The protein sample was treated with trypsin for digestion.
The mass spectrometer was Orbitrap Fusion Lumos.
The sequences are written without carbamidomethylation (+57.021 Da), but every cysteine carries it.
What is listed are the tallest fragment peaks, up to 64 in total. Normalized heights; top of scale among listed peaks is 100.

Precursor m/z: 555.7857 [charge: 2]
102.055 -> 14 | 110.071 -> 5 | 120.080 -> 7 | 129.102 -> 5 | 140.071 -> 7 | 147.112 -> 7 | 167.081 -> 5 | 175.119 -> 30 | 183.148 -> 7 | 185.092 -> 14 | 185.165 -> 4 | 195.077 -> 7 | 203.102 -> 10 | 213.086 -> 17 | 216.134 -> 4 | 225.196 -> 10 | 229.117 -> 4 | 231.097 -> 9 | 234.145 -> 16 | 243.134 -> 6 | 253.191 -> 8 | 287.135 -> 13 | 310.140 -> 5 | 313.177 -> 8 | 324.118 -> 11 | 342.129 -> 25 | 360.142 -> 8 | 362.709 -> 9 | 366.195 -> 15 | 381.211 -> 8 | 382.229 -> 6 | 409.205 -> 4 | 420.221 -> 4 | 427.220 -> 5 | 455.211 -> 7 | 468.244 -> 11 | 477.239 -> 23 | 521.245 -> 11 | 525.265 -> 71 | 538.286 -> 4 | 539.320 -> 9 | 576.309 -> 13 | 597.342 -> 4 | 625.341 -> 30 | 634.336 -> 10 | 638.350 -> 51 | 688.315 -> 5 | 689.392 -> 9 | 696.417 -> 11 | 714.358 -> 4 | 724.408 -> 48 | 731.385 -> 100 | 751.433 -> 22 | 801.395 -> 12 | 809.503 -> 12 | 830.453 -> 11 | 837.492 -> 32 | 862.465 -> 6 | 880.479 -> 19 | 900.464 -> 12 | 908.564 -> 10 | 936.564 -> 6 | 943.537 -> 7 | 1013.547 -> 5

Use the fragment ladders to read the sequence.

With m/z 555.7857 and charge 2+, the precursor has a neutral mass of 1109.557 Da.

y-ion ladder, read starting at the C-terminus, from H2O plus a proton (19.018):
y1 147.112: +128.094 = K
y2 234.145: +87.033 = S
y3 381.211: +147.066 = F
y4 468.244: +87.033 = S
y5 525.265: +57.021 = G
y6 638.350: +113.085 = L/I
y7 751.433: +113.083 = L/I
y8 880.479: +129.046 = E
From the final y ion to the whole peptide (MH+): 230.09 = a gap that fits E + T (order open)

With a proton (1.007) as the starting point, the b ladder from the N-terminus reads:
b2 231.097: +230.090 = a gap that fits E + T, or M + V (order open)
b3 360.142: +129.045 = E

What the steps support is <230.090>ELLGSFSK; they leave the rest open. Read L as L or I.

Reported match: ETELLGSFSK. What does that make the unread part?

ET weighs 230.090, for the gap of 230.090.
The whole peptide comes to 1109.560 Da, against 1109.557 measured.

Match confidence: firm
Annotation:
ion	m/z
y1	147.112
y2	234.145
y3	381.211
y4	468.244
y5	525.265
y6	638.350
y7	751.433
y8	880.479
b2	231.097
b3	360.142
y1-H2O	129.102
y2-H2O	216.134
y8-H2O	862.465
b2-H2O	213.086
b3-H2O	342.129
b4-H2O	455.211
a1	102.055
a2	203.102
imm. F	120.080